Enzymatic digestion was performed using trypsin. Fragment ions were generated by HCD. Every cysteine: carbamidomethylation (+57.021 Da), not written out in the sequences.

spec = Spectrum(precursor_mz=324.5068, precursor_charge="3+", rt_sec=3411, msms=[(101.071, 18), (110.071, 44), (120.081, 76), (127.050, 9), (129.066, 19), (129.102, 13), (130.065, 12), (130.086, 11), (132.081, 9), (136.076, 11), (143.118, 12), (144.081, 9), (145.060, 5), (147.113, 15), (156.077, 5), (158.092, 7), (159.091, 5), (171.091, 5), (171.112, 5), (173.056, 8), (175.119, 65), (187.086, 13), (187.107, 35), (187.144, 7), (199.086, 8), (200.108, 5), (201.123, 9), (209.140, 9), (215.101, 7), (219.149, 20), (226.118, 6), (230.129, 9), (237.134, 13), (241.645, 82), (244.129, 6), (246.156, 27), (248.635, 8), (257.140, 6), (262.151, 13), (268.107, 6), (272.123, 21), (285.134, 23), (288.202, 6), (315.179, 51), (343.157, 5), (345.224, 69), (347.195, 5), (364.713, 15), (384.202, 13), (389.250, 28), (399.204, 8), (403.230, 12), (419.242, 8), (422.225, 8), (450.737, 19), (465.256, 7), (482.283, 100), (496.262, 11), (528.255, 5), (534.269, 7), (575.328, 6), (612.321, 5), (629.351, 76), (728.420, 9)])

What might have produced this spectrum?
1) AGDVFHVAR | 0.99

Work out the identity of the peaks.
101.071: a2
110.071: imm. H
120.081: imm. F
129.066: b2
143.118: int(VA-CO)
145.060: int(GD-CO)
158.092: y1-NH3
171.112: int(VA)
173.056: int(GD)
175.119: y1
187.107: int(DV-CO)
209.140: int(HV-CO)
215.101: int(DV)
237.134: int(HV)
241.645: y4^2
246.156: y2
257.140: int(FH-CO)
272.123: int(GDV)
285.134: int(FH)
315.179: y5^2
343.157: b4
345.224: y3
364.713: y6^2
384.202: int(VFH)
399.204: b8^2
422.225: y7^2
450.737: y8^2
465.256: y4-NH3
482.283: y4
612.321: y5-NH3
629.351: y5
728.420: y6

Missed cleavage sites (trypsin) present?
None present.

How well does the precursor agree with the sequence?
The calculated value is m/z 324.5068, and the resulting error is +0.1 ppm.

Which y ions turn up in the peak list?
y1, y2, y3, y4, y5, y6, y7 and y8.

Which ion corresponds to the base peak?
The ion y4 gives the peak at m/z 482.283; it corresponds to the last 4 residues (HVAR), charge 1+.